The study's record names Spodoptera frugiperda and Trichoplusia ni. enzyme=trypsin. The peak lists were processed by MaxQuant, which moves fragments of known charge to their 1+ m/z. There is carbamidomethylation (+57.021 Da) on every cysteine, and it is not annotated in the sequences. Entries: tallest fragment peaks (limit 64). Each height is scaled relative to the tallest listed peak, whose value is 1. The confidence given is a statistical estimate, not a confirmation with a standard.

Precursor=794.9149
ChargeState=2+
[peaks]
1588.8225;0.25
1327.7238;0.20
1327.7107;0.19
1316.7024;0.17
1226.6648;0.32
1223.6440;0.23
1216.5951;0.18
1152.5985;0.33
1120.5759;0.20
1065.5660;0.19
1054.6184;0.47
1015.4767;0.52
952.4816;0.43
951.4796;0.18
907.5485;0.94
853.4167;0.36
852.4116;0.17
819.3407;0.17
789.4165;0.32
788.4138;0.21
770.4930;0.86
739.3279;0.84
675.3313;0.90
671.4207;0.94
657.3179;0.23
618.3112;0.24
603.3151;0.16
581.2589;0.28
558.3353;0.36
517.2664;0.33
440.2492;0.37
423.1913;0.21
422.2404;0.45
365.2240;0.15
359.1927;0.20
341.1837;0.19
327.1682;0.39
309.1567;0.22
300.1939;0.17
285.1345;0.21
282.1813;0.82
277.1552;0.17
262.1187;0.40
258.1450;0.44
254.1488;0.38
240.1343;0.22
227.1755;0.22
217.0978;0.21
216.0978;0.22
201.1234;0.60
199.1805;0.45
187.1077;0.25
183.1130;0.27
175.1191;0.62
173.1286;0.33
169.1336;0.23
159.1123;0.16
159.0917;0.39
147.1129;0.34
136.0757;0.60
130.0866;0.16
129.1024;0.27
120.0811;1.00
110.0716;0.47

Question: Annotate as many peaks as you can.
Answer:
ion	m/z
y1 +R	175.1191
y5	558.3353
y6 +I	671.4207
y7 +V	770.4930
y8 +H	907.5485
y9 +F	1054.6184
y11 +GD	1226.6648
y12 +T	1327.7107
b2 +FN	262.1187
b7	819.3407
p	1588.8225
imm(H)	110.0716
imm(F)	120.0811

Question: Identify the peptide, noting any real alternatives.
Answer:
#1 FNTGDFHVINGVLR [0.99]

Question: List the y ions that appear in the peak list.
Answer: y1, y5, y6, y7, y8, y9, y11 and y12.

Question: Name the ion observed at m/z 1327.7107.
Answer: Peak at m/z 1327.7107, assigned y12: the last 12 residues (TGDFHVINGVLR), charge 1+.